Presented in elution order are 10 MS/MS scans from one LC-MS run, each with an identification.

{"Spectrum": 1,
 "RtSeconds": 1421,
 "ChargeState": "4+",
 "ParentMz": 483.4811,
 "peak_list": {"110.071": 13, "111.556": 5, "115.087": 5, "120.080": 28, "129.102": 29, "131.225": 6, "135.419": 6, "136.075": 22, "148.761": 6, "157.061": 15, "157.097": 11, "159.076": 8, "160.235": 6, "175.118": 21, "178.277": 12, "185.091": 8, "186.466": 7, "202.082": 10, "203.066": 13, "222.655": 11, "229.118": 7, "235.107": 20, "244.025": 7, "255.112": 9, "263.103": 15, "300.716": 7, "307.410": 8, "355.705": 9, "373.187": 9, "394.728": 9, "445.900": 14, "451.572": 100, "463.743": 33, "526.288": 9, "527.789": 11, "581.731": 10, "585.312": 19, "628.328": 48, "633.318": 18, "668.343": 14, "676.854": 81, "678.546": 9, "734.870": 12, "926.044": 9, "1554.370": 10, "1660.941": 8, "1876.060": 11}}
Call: GGSDFDPSNKSEHEIRR, 95%
Cleavages seen: 8 of 16
Order taken from the database: G1-S3, D4-D6, S8-N9, S11-E12, H13-E14, I15-R16
Peaks accounted for: 110.07: immonium H, 120.08: immonium F, 157.10: internal PS-CO, 175.12: y1, 185.09: internal PS, 202.08: b3, 203.07: internal SD, 222.66: y3(2+), 235.11: internal DF-CO, 263.10: internal DF, 355.71: y5(2+), 451.57: y11(3+), 463.74: y7(2+), 527.79: y8(2+), 628.33: y10(2+), 668.34: y11-NH3(2+), 676.85: y11(2+)

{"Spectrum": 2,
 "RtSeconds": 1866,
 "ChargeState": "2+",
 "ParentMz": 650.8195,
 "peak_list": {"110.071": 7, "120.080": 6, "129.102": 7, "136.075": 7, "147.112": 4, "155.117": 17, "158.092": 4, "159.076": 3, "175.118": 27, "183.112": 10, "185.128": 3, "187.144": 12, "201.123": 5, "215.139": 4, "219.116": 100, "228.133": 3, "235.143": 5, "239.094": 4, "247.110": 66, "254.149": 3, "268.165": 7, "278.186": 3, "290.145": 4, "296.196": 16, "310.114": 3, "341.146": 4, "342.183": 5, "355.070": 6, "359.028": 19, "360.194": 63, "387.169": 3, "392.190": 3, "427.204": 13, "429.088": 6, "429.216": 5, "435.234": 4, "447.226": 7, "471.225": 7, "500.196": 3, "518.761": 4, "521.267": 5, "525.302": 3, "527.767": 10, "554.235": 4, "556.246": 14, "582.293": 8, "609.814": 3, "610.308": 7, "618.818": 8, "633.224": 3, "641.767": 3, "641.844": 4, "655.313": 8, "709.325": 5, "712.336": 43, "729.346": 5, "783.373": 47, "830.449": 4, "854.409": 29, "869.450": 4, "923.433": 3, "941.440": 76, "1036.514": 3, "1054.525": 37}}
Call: M[Oxidation]VLSAAGVEHDR, 99%
Cleavages seen: 10 of 11
Order taken from the database: M1-V2
Peaks accounted for: 110.07: immonium H, 158.09: y1-NH3, 159.08: internal SA, 175.12: y1, 183.11: b2-CH4SO, 201.12: internal LS, 219.12: a2, 228.13: internal AGV, 247.11: b2, 290.15: y2, 296.20: b3-CH4SO, 342.18: b3-H2O, 360.19: b3, 392.19: y7(2+), 427.20: y3, 429.22: b4-H2O, 447.23: b4, 471.23: y9(2+), 518.76: y10-H2O(2+), 525.30: b6-CH4SO, 527.77: y10(2+), 556.25: y4, 618.82: precursor-CH4SO(2+), 655.31: y5, 712.34: y6, 783.37: y7, 854.41: y8, 923.43: y9-H2O, 941.44: y9, 1036.51: y10-H2O, 1054.53: y10

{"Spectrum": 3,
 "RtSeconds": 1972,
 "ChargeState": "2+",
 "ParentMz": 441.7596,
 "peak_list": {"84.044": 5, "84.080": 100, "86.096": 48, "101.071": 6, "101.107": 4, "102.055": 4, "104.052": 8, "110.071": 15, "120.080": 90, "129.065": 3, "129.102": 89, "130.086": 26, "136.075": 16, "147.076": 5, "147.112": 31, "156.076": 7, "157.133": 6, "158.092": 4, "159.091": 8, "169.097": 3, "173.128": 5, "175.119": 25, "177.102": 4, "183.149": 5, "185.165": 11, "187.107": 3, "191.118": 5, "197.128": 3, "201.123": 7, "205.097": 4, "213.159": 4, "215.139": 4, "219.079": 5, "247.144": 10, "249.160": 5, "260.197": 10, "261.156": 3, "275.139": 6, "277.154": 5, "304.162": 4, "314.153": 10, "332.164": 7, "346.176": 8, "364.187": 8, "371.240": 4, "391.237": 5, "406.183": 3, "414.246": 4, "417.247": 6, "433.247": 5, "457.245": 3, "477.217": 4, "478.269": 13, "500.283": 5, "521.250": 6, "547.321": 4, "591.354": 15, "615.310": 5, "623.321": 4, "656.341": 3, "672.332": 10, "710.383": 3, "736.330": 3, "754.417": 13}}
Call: KYISMIK, 98%
Cleavages seen: 6 of 6
Order taken from the database: none
Peaks accounted for: 84.08: immonium K-NH3, 86.10: immonium L/I, 101.11: a1, 104.05: immonium M, 129.10: y1-H2O, 130.09: y1-NH3, 136.08: immonium Y, 147.11: y1, 260.20: y2, 275.14: b2-NH3, 314.15: internal ISM-H2O, 332.16: internal ISM, 346.18: internal YIS-H2O, 364.19: internal YIS, 391.24: y3, 433.25: precursor-NH3(2+), 478.27: y4, 591.35: y5, 623.32: b5, 754.42: y6

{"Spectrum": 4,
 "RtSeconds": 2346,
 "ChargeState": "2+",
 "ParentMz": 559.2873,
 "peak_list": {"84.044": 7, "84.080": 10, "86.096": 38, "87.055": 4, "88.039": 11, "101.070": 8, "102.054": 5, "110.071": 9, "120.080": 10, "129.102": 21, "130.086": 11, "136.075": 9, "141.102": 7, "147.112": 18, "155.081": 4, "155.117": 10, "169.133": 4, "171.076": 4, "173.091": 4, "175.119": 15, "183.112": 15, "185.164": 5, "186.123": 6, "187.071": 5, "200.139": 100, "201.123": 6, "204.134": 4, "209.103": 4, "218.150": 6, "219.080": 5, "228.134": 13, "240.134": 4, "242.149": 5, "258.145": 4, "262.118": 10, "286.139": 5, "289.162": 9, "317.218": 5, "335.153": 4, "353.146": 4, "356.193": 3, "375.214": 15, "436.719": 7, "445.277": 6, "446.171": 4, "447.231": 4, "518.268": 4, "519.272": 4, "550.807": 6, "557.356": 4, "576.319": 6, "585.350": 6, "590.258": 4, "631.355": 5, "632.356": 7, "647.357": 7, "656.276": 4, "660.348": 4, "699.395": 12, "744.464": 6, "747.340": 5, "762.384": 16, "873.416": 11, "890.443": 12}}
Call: NIQDAMQVAK, 99%
Cleavages seen: 8 of 9
Order taken from the database: N1-I2
Peaks accounted for: 84.04: immonium Q-NH3, 84.08: immonium K-NH3, 86.10: immonium L/I, 87.06: a1, 88.04: immonium D, 101.07: immonium Q, 129.10: y1-H2O, 130.09: y1-NH3, 147.11: y1, 187.07: internal DA, 200.14: a2, 201.12: y2-NH3, 218.15: y2, 228.13: b2, 242.15: internal IQ, 317.22: y3, 356.19: b3, 436.72: y8-H2O(2+), 445.28: y4, 446.17: internal QDAM, 576.32: y5, 647.36: y6, 656.28: b6-NH3, 762.38: y7, 873.42: y8-NH3, 890.44: y8

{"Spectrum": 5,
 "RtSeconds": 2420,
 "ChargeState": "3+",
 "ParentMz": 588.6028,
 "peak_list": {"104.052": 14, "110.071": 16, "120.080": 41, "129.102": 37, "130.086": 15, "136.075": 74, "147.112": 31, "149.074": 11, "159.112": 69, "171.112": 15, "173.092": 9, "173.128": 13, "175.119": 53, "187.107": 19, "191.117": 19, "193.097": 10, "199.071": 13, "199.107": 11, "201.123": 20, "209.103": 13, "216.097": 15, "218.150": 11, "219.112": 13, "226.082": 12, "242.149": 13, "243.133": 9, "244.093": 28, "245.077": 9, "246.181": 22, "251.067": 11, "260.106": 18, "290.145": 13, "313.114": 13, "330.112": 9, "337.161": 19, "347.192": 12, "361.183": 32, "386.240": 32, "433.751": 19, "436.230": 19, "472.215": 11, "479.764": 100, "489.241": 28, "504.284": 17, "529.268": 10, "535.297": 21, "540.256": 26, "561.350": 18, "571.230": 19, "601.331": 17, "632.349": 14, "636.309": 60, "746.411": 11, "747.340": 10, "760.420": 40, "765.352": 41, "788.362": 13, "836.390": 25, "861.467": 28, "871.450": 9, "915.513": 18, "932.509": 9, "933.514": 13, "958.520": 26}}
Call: AHQVVEDGYEFQADR, 99%
Cleavages seen: 11 of 14
Order taken from the database: A1-H2, E6-G8
Peaks accounted for: 110.07: immonium H, 120.08: immonium F, 136.08: immonium Y, 175.12: y1, 209.10: b2, 290.15: y2, 337.16: b3, 361.18: y3, 436.23: b4, 472.22: y4-NH3, 489.24: y4, 535.30: b5, 636.31: y5, 747.34: y6-H2O, 765.35: y6, 836.39: b8

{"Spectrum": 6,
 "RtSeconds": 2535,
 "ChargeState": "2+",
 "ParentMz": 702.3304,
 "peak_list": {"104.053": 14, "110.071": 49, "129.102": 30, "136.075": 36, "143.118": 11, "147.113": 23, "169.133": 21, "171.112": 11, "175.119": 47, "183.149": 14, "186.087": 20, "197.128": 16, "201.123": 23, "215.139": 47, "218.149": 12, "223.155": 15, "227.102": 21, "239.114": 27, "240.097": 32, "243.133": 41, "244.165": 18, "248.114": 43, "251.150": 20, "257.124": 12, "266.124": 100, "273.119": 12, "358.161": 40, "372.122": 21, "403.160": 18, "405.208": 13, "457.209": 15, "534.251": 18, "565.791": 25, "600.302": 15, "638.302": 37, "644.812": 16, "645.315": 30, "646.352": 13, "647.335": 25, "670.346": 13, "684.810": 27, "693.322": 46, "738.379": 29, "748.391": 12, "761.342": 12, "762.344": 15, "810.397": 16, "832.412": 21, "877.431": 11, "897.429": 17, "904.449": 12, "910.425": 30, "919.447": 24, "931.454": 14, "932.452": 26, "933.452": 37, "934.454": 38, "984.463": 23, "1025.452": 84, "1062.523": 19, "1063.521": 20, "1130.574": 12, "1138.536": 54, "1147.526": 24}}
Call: GAHLDGDTFISDR, 95%
Cleavages seen: 6 of 12
Order taken from the database: G1-A2, G6-D7, T8-D12
Peaks accounted for: 110.07: immonium H, 175.12: y1, 248.11: b3-H2O, 266.12: b3, 273.12: y2-NH3, 638.30: y11(2+), 693.32: precursor-H2O(2+), 738.38: y6, 910.43: y8, 1025.45: y9, 1138.54: y10

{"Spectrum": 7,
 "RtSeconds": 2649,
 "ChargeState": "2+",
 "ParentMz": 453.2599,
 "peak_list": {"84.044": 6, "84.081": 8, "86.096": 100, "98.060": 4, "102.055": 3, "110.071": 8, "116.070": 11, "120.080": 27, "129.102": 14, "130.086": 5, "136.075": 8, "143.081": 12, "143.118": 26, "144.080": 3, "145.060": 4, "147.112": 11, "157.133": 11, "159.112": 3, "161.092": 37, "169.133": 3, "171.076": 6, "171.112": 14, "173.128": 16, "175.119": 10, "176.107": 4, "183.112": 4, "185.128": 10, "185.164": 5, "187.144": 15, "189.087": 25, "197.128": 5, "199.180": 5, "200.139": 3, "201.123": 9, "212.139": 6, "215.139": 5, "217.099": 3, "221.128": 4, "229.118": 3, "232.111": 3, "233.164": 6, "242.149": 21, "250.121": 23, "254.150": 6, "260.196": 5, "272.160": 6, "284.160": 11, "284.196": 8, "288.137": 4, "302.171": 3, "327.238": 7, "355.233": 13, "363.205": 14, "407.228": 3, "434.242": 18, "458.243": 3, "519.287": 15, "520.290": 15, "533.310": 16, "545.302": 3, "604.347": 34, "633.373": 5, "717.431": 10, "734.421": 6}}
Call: TSIAVAICK, 99%
Cleavages seen: 7 of 8
Order taken from the database: T1-S2
Peaks accounted for: 84.08: immonium K-NH3, 86.10: immonium L/I, 129.10: y1-H2O, 130.09: y1-NH3, 143.12: internal AV-CO, 147.11: y1, 157.13: internal IA-CO, 161.09: a2, 171.08: b2-H2O, 171.11: internal AV, 173.13: internal SI-CO, 183.11: internal SI-H2O, 185.13: internal IA, 189.09: b2, 201.12: internal SI, 217.10: internal IC, 232.11: y2-H2O, 242.15: internal AVA, 250.12: y2, 254.15: internal SIA-H2O, 272.16: internal SIA, 284.16: b3-H2O, 284.20: internal IAV, 288.14: internal AIC, 302.17: b3, 355.23: internal IAVA, 363.21: y3, 434.24: y4, 533.31: y5, 604.35: y6, 717.43: y7

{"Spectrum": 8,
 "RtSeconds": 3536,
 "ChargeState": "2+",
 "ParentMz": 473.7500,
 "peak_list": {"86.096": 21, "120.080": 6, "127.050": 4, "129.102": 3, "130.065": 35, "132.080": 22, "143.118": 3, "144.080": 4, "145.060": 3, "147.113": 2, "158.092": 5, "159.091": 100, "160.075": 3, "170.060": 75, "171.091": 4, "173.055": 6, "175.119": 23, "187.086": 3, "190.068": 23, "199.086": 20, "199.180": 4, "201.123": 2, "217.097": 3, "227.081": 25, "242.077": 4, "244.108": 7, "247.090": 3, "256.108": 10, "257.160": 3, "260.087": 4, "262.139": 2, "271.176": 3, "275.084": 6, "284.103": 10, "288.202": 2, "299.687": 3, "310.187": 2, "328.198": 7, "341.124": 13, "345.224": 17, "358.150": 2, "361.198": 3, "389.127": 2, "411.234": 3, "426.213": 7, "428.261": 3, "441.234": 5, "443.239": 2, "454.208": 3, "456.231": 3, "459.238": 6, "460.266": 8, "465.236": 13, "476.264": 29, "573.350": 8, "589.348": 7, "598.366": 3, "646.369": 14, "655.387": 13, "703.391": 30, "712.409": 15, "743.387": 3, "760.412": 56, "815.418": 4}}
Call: WGGGIMGLR, 99%
Cleavages seen: 8 of 8
Order taken from the database: none
Peaks accounted for: 86.10: immonium L/I, 158.09: y1-NH3, 159.09: immonium W, 175.12: y1, 244.11: b2, 271.18: y2-NH3, 288.20: y2, 328.20: y3-NH3, 345.22: y3, 358.15: b4, 459.24: y4-NH3, 465.24: precursor-NH3(2+), 476.26: y4, 589.35: y5, 646.37: y6, 703.39: y7, 743.39: y8-NH3, 760.41: y8

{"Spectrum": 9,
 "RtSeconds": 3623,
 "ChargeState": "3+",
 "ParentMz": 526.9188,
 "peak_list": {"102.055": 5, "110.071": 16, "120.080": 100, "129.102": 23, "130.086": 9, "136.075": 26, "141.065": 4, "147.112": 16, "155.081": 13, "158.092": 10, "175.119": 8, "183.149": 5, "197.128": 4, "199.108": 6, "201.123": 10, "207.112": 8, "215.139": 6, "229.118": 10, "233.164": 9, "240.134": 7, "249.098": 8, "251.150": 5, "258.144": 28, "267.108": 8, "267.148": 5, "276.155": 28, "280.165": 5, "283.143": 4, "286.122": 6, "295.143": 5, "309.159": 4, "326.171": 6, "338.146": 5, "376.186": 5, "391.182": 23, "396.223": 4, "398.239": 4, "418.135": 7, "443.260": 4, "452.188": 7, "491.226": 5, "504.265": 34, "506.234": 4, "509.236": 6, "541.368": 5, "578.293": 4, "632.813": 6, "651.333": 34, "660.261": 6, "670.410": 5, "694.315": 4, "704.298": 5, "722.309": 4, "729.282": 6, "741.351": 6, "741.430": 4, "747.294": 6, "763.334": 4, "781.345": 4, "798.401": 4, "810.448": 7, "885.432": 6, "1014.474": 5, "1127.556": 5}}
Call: NAEHIESFFLDEK, 99%
Cleavages seen: 10 of 12
Order taken from the database: N1-E3
Peaks accounted for: 102.06: immonium E, 110.07: immonium H, 120.08: immonium F, 129.10: y1-H2O, 130.09: y1-NH3, 147.11: y1, 158.09: a2, 201.12: internal LD-CO, 229.12: internal LD, 249.10: internal EH-H2O, 251.15: internal HI, 258.14: y2-H2O, 267.11: internal EH, 267.15: internal FF-CO, 276.16: y2, 295.14: internal FF, 326.17: y5(2+), 338.15: internal AEH, 376.19: internal FLD, 391.18: y3, 452.19: b4, 504.27: y4, 509.24: internal EHIE, 632.81: y10(2+), 651.33: y5, 694.32: b6, 763.33: b7-H2O, 781.35: b7, 798.40: y6, 885.43: y7, 1014.47: y8, 1127.56: y9

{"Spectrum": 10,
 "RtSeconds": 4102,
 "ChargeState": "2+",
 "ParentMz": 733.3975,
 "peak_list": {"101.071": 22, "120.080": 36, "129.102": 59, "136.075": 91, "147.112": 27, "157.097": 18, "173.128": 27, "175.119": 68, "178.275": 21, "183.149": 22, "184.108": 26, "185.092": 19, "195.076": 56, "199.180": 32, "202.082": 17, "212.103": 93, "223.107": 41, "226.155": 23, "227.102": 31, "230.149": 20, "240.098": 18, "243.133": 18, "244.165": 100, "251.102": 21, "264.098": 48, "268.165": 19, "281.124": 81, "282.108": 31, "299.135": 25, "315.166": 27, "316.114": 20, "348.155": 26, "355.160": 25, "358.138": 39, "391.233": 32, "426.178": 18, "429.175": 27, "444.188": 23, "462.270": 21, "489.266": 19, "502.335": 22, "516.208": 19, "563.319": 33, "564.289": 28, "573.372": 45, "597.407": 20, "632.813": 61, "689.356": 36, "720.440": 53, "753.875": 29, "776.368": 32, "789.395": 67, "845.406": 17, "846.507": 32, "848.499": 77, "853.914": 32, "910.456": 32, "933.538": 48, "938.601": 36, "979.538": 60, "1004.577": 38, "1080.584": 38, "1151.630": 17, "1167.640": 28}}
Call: LSNATMQFATLIR, 99%
Cleavages seen: 8 of 12
Order taken from the database: L1-N3, T10-I12
Peaks accounted for: 101.07: immonium Q, 120.08: immonium F, 173.13: a2, 175.12: y1, 315.17: b3, 502.34: y4, 573.37: y5, 720.44: y6, 848.50: y7, 979.54: y8, 1080.58: y9, 1151.63: y10

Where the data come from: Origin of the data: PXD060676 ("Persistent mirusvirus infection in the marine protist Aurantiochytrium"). Sample details: organism: Aurantiochytrium limacinum; strain: ATCC MYA-1381. Protein digestion was performed with trypsin. Peptides were fragmented with HCD and the spectra were recorded on Orbitrap Fusion Lumos.